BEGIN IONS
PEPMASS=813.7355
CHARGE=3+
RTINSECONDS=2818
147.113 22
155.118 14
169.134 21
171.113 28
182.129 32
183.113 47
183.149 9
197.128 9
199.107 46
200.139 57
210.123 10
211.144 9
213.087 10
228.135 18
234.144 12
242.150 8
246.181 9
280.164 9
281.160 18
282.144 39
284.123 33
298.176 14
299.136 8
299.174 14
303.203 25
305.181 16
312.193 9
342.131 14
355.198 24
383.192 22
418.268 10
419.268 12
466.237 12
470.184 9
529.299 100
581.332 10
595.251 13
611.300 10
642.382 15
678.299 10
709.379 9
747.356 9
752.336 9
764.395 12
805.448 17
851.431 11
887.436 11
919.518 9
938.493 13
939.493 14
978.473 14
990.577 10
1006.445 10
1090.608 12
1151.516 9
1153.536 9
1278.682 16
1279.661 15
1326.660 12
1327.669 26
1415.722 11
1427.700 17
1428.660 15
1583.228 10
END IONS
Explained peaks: y1 +K = 147.113 | y2 +V = 246.181 | y3 +G = 303.203 | y5 +PE = 529.299 | y6 +L = 642.382 | y7 +Y = 805.448 | y10 +TAI = 1090.608 | y12 +GM = 1278.682 | y13 +H = 1415.722 | y18²⁺ = 978.473 | b2 +QV = 228.135 | b3 +A = 299.174 | b2-H2O = 210.123 | b3-H2O = 281.160 | b3-NH3 = 282.144 | b5-H2O = 466.237 | b10-H2O = 1006.445 | b15-H2O²⁺ = 752.336 | a2 = 200.139 | internal VAA = 242.150 | internal PEG = 284.123 | internal PDE = 342.131 | internal PEGV = 383.192
Interpretation: QVAANPDEQAHGMTAIYLPEGVK
Confidence in the match: 0.99
Competing matches: none
Calculated monoisotopic mass: 2438.1900 Da; Error: -2.2 ppm; Backbone bonds with an ion: 12 of 22; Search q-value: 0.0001; Taxon: Madurella mycetomatis; Residues the ladder does not order: Q1-V2, A4-N5, P6-A10, G12-M13, T14-I16, P19-E20

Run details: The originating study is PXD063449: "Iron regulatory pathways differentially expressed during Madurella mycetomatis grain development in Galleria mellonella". Species of origin: Madurella mycetomatis. The protein sample was treated with trypsin for digestion. Peptides were fragmented with HCD and the spectra were recorded on Q Exactive.